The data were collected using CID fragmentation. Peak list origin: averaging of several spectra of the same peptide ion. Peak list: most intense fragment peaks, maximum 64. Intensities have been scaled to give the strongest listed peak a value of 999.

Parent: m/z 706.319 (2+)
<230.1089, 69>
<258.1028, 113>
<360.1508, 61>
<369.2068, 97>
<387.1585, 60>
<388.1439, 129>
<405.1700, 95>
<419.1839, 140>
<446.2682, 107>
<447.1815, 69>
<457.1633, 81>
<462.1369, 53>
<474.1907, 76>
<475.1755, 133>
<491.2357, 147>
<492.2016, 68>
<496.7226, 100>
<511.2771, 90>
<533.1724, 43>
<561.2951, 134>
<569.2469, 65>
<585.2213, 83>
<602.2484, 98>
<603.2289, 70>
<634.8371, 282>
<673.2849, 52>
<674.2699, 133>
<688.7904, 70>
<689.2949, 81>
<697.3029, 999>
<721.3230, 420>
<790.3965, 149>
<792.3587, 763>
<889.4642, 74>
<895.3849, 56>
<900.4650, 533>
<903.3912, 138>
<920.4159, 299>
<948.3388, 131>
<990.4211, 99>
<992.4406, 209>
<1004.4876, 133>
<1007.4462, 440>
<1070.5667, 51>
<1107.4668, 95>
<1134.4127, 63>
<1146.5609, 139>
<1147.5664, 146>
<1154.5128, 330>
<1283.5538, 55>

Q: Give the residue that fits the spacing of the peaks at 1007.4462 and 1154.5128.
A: It works out to 147.0666, which fits phenylalanine (F) (residue mass 147.0684).

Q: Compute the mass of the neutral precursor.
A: The neutral mass is 1410.623 Da, from (m/z − 1.00728) × 2.

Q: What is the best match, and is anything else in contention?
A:
- QEFSQAC(+57.02)DWIK (high)

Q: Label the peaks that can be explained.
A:
y_3: 446.2682
y_4: 561.2951
y_5: 721.3230
y_6: 792.3587
y_7: 920.4159
y_8: 1007.4462
y_9: 1154.5128
y_10: 1283.5538
b_2: 258.1028
b_3: 405.1700
b_4: 492.2016
y_7-NH3: 903.3912
y_8-NH3: 990.4211
y_9-NH3++: 569.2469
b_3-H2O: 387.1585
b_3-NH3: 388.1439
b_4-H2O: 474.1907
b_4-NH3: 475.1755
b_5-H2O: 602.2484
b_5-NH3: 603.2289
b_6-H2O: 673.2849
b_6-NH3: 674.2699
b_8-H2O: 948.3388
b_9-H2O: 1134.4127
a_2: 230.1089
p-H2O++: 697.3029
internal C(+57.02)DW: 462.1369
internal AC(+57.02)DW: 533.1724